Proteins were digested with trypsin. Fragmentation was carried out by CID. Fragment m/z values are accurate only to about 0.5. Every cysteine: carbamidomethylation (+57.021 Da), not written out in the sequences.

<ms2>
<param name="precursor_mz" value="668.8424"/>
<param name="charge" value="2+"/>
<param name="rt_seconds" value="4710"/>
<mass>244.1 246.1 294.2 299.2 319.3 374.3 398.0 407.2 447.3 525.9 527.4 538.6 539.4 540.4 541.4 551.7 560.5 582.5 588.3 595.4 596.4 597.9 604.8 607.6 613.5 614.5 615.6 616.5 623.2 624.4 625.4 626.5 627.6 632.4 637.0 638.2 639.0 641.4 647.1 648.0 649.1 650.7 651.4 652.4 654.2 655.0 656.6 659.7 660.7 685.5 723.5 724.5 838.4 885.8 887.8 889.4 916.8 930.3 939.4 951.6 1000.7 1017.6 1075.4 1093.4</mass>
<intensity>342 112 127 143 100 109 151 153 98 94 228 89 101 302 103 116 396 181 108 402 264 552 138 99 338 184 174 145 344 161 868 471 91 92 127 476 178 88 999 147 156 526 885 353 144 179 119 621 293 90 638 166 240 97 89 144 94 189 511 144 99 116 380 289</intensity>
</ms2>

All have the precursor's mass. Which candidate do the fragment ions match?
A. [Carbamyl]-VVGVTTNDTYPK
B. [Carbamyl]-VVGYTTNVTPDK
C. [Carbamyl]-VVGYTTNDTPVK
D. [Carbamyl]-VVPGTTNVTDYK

Candidate A, [Carbamyl]-VVGVTTNDTYPK. The b and y ions that match come to 10 for A, 3 for B, 3 for C and 3 for D.

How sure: fairly confident
What each peak is: 659.7 = precursor-18^2, 597.9 = y11^2, 939.4 = y8, 1075.4 = b10-18, 623.2 = y5, 244.1 = y2, 1093.4 = b10, 838.4 = y7, 930.3 = b9, 624.4 = y5 M+1, 407.2 = y3, 398.0 = b4, 299.2 = b3